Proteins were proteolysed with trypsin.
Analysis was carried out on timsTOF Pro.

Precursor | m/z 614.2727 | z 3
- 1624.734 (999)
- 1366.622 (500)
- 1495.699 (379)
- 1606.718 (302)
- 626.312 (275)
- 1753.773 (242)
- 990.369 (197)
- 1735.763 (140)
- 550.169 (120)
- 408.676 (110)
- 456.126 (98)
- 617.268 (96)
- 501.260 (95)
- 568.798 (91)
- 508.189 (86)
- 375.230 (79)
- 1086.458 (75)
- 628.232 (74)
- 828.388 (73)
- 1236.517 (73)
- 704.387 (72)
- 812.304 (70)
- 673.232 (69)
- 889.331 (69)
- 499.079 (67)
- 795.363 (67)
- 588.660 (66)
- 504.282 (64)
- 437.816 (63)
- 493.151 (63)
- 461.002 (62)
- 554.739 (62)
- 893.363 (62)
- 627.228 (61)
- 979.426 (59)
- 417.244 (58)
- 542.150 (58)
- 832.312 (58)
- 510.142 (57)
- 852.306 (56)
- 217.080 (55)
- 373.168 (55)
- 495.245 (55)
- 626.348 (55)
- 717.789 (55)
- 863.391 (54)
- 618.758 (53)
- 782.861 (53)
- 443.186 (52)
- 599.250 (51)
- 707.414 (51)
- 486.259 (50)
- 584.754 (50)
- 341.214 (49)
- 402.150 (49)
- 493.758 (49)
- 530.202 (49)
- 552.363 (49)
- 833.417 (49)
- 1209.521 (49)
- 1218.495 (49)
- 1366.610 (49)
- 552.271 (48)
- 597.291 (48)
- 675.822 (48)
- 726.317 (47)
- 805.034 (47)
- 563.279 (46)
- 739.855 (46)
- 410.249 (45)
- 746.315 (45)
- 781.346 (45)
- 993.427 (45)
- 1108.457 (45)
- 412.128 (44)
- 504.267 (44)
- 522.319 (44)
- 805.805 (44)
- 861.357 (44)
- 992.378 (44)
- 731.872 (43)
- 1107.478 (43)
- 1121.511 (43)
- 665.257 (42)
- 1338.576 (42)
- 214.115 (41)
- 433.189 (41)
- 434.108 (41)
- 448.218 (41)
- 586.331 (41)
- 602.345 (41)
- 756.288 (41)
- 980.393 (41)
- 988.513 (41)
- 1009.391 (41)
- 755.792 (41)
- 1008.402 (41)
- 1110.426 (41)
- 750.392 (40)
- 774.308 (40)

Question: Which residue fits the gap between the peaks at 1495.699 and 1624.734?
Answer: Between the peaks lies a gap of 129.035, matching glutamate (E), for which the residue mass is 129.043.

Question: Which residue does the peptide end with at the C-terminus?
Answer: Lysine [K].

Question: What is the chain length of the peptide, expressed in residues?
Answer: Residues: 15.

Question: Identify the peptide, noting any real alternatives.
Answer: SEEEDDRFESLDEIK 99%

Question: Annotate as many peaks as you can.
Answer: 217.080 (b(2)), 486.259 (y(4)-H2O), 504.267 (y(4)), 568.798 (y(9)^2), 626.312 (y(10)^2), 704.387 (y(6)), 717.789 (b(12)-H2O^2), 833.417 (y(7)), 980.393 (a(8)), 990.369 (b(8)-H2O), 1008.402 (b(8)), 1366.622 (y(11)), 1495.699 (y(12)), 1606.718 (y(13)-H2O), 1624.734 (y(13)), 1735.763 (y(14)-H2O), 1753.773 (y(14))

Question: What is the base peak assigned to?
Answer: mz=1624.734; ion=y(13); description=the last 13 residues (EEDDRFESLDEIK), charge 1+